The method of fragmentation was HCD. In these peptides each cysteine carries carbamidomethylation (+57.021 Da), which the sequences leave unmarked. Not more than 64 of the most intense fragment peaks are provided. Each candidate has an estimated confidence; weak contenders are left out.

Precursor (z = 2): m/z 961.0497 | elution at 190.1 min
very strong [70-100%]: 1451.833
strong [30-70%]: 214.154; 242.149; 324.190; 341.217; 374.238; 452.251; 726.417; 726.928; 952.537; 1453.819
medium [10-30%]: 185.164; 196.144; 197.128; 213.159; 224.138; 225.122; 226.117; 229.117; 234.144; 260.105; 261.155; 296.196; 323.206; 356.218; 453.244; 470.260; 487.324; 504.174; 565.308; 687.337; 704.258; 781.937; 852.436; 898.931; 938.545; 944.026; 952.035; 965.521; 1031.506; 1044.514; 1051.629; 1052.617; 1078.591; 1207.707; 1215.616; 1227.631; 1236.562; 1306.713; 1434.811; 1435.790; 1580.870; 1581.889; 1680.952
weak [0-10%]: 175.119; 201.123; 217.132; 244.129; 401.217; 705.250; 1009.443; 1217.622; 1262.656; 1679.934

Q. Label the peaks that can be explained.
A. 261.155 is y2, 374.238 is y3, 487.324 is y4, 938.545 is y8, 1051.629 is y9, 1207.707 is y11, 1451.833 is y13, 726.417 is y13 2+, 1580.870 is y14, 1679.934 is y15, 242.149 is b2, 341.217 is b3, 470.260 is b4, 244.129 is y2-NH3, 1434.811 is y13-NH3, 781.937 is y14-H2O 2+, 224.138 is b2-H2O, 225.122 is b2-NH3, 323.206 is b3-H2O, 324.190 is b3-NH3, 452.251 is b4-H2O, 214.154 is a2, 952.035 is precursor-H2O 2+, 952.537 is precursor-NH3 2+, 185.164 is int LV-CO, 201.123 is int IS, 213.159 is int LV, 229.117 is int VE, 401.217 is int PFGV

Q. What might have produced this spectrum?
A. QLVEPFGVISNHLILNK
Probability correct: 99%